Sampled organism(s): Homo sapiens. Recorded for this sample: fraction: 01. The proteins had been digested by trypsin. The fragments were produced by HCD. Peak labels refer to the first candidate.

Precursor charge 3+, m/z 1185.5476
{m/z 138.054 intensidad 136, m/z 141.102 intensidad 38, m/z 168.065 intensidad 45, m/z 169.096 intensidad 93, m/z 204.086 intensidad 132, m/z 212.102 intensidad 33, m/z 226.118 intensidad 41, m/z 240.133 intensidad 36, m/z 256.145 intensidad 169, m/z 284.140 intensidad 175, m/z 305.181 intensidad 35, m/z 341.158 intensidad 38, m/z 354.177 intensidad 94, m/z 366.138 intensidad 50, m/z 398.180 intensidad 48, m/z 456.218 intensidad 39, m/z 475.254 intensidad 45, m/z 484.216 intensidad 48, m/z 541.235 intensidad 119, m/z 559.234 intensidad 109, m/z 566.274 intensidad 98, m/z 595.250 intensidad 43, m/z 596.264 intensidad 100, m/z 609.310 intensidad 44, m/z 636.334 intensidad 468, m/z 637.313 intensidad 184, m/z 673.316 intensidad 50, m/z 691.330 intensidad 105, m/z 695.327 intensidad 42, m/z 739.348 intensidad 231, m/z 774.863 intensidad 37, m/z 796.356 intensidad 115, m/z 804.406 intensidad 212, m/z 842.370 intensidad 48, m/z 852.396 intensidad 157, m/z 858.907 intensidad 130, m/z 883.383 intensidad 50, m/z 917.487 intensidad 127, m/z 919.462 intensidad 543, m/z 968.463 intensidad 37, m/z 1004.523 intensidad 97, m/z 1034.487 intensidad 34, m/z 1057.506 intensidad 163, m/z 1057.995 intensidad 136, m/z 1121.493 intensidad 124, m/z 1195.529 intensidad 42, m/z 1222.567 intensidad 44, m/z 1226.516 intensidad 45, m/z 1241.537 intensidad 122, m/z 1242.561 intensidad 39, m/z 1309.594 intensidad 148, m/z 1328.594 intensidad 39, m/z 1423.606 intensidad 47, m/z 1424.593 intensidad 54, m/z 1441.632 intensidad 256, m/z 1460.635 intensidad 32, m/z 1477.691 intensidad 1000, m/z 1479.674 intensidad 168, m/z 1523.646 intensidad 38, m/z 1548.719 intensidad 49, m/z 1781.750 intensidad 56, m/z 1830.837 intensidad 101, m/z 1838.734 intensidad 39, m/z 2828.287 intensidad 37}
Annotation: y14 = 1477.69; y8 = 919.46; y6 = 636.33; b14 = 1441.63; y14++ = 739.35; y7-H2O = 804.41; int PW = 284.14; int PW-CO = 256.15; y21++ = 1057.51; y12 = 1309.59; y17++ = 858.91; b5 = 541.24; b8 = 796.36; int PASTSD = 559.23; y19 = 1830.84; int PA = 169.10; b17 = 1781.75; b14-NH3 = 1424.59; b9 = 883.38; y15 = 1548.72; int NPW = 398.18; b4 = 484.22; b14-H2O = 1423.61; b12 = 1226.52; y11 = 1222.57; int GPA = 226.12; a4 = 456.22; int PWG = 341.16; int PA-CO = 141.10; y15++ = 774.86; int PAA = 240.13; y3 = 305.18; y9 = 1034.49; int NP = 212.10
Potential peptides:
1. AEPWGPSASTNQTNPWGGPAAPASTSDPWPSFGTK [90%]
Elemental formula: C159H224N42O52; Theoretical neutral mass: 3553.6175 Da; Precursor mass error: +1.0 ppm; Bond coverage: 17 of 34; Organism: Homo sapiens